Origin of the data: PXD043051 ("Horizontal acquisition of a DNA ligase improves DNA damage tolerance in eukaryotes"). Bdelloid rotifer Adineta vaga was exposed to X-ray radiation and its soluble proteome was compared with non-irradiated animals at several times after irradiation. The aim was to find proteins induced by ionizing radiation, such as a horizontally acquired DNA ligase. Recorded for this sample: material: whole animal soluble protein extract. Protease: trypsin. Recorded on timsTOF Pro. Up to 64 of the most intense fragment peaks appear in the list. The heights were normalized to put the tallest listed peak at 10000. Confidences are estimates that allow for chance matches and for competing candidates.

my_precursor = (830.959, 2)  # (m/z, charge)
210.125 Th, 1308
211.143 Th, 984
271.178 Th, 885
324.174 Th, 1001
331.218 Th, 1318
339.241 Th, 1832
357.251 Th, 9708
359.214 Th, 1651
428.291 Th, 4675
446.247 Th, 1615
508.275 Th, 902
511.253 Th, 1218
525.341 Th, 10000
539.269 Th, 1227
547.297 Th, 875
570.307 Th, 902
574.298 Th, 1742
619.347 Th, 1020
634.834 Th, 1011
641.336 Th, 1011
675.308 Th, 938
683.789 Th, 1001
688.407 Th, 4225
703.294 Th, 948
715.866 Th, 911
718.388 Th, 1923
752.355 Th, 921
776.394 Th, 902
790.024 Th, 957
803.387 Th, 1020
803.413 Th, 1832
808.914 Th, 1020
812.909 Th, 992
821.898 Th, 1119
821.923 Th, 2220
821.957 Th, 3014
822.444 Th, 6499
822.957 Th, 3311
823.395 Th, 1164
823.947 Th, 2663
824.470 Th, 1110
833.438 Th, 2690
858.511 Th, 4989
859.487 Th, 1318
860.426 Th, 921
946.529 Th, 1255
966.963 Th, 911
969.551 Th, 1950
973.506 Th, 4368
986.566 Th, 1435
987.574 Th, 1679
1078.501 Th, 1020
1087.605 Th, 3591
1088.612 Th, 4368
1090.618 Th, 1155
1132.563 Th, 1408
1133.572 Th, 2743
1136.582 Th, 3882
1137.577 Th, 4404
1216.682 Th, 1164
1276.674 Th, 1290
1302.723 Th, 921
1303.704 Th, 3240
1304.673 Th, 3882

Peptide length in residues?
15 amino acid residues.

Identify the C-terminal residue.
K, lysine.

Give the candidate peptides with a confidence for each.
KVMSQTQGLYPAPLK, probability 99%

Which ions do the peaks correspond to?
525.341 (y5) | 357.251 (y3) | 822.444 (p-17^2) | 858.511 (y8) | 428.291 (y4) | 1137.577 (b10+i) | 973.506 (b9) | 1088.612 (y10+i) | 688.407 (y6) | 1136.582 (b10) | 1304.673 (b12) | 1087.605 (y10) | 821.957 (p-18^2) | 969.551 (y9-17) | 339.241 (y3-18) | 803.413 (b7) | 574.298 (b5) | 987.574 (y9+i) | 359.214 (b3) | 446.247 (b4) | 986.566 (y9) | 331.218 (a3) | 1276.674 (a12) | 211.143 (b2-17) | 860.426 (b8) | 1302.723 (y12)

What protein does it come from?
enoyl-CoA hydratase (EDS130_LOCUS1929, A0A813P0Z9, Adineta ricciae), residues 733 to 747 (other genes whose proteins hold it: 7).